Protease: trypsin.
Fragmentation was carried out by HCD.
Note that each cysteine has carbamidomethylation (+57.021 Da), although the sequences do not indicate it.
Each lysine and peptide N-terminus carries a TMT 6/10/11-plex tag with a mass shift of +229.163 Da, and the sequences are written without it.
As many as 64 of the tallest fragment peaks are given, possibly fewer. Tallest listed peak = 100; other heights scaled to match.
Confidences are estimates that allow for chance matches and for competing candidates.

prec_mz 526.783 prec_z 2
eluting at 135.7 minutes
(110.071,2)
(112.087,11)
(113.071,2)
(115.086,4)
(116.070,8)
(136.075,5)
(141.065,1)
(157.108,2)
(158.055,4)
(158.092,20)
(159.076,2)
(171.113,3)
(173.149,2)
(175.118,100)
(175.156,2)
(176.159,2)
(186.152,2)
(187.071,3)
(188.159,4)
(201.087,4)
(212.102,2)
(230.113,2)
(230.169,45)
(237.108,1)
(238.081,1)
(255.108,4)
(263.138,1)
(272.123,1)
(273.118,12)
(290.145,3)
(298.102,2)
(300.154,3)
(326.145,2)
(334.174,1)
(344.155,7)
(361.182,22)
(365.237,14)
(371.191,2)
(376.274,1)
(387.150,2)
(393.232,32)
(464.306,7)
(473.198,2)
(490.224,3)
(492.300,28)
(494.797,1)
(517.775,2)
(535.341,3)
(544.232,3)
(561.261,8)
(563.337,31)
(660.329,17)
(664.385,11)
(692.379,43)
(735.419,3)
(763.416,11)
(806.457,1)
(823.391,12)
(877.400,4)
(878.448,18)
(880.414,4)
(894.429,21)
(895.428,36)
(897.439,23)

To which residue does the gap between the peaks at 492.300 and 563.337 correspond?
A residue mass of 71.037, that of alanine (A), matches the observed gap of 71.037.

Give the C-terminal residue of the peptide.
Arginine (R).

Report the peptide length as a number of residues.
Peptide length = 7 residues.

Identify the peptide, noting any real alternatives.
1) YVAEADR	99%

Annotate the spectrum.
175.118 y1; 290.145 y2; 361.182 y3; 490.224 y4; 561.261 y5; 660.329 y6; 393.232 b1; 492.300 b2; 563.337 b3; 692.379 b4; 763.416 b5; 878.448 b6; 157.108 y1-H2O; 158.092 y1-NH3; 273.118 y2-NH3; 344.155 y3-NH3; 473.198 y4-NH3; 544.232 y5-NH3; 365.237 a1; 464.306 a2; 535.341 a3; 664.385 a4; 735.419 a5; 517.775 parent-H2O^2; 159.076 internal-AD-CO; 171.113 internal-VA; 187.071 internal-AD; 201.087 internal-AE; 272.123 internal-AEA; 300.154 internal-VAE; 371.191 internal-VAEA; 387.150 internal-AEAD; 112.087 imm. R-NH3; 136.075 imm. Y; 230.169 intact tag

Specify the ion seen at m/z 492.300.
The m/z 492.300 peak is b2, meaning the first 2 residues (YV), charge 1+.

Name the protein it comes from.
Uncharacterized protein (CHLRE_08g364000v5, A0A2K3DGQ3), residues 1046 to 1052.

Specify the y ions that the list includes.
y1, y2, y3, y4, y5 and y6.